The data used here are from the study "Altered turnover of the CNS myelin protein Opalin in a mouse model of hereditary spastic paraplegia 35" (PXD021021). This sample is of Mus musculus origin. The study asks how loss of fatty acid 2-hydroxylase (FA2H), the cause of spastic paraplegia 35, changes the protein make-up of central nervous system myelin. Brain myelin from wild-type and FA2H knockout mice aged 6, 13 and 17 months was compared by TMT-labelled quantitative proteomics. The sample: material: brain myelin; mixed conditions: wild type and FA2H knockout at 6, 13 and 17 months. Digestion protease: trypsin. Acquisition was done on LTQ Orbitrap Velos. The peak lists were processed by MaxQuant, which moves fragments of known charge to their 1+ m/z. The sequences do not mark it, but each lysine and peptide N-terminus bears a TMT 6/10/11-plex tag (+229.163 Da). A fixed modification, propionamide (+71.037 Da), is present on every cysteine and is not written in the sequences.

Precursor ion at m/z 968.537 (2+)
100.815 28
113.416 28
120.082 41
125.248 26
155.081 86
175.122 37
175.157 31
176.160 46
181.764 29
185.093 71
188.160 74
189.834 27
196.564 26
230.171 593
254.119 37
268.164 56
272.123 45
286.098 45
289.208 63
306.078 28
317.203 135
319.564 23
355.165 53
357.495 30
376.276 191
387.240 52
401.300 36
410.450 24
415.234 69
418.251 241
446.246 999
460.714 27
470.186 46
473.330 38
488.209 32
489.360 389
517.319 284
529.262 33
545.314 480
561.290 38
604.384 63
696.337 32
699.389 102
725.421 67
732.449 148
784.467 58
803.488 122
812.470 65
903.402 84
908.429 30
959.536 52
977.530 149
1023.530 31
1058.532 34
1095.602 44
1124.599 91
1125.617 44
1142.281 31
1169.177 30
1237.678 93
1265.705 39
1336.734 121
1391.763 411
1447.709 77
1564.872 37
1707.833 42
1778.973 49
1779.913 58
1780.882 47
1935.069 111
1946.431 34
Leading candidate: SEVPGIFCAGADLK (99%)
Modifications: only the fixed ones; Molecular formula: C81[13C]8H144N18[15N]2O25S; Matched intensity: 71%; Protein: Methylglutaconyl-CoA hydratase, mitochondrial (Auh, Q9JLZ3); Position in protein: 106-119; Organism: Mus musculus; Stretches of unproven order: P4-G5, G10-A11
Ions assigned:
ion	m/z
F immonium	120.08
int(PG)	155.08
cleaved tag	230.17
int(PGI)	268.16
a1	289.21
b1	317.20
y1	376.28
int(PGIF)	415.23
a2	418.25
b2	446.25
y2	489.36
a3	517.32
b3	545.31
y3	604.38
b5	699.39
y5	732.45
y6	803.49
b6	812.47
b7	959.54
y7	977.53
y8	1124.60
y9	1237.68
y11	1391.76
b12	1447.71